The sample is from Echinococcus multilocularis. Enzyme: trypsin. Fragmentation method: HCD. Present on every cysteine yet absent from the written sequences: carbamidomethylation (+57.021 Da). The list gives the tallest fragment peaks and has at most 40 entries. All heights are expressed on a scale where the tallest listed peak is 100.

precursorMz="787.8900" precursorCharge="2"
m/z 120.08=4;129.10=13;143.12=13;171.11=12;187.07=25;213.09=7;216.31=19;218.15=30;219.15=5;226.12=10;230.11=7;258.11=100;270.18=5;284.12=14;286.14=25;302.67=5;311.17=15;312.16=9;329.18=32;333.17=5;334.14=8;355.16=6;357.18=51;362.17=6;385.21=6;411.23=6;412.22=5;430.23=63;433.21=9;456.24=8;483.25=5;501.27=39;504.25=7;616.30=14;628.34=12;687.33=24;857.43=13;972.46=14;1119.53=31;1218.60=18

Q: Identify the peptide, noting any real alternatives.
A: ADAVVFDAVADAPDAK 99%

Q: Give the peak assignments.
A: 258.11 is b3, 430.23 is y4, 357.18 is b4, 501.27 is y5, 329.18 is a4, 1119.53 is y11, 218.15 is y2, 187.07 is b2, 286.14 is DAV internal, 687.33 is y7, 1218.60 is y12, 972.46 is y10, 284.12 is DAP internal, 616.30 is y6, 129.10 is y1-H2O, 857.43 is y9, 143.12 is AV-CO internal, 171.11 is AV internal, 433.21 is VFDA internal, 334.14 is FDA internal, 456.24 is b5, 213.09 is PD internal, 230.11 is a3, 385.21 is DAVV internal, 355.16 is ADAP internal, 362.17 is VFD internal, 333.17 is y3, 412.22 is y4-H2O, 270.18 is AVV internal, 483.25 is y5-H2O, 120.08 is imm(F)

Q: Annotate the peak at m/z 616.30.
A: Identity of m/z 616.30: y6 - the last 6 residues (DAPDAK), charge 1+.

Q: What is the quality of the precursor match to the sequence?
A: Calc. m/z 787.8885, error +1.9 ppm.

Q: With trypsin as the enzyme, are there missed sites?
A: Count: 0.

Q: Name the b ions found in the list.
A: b2, b3, b4 and b5.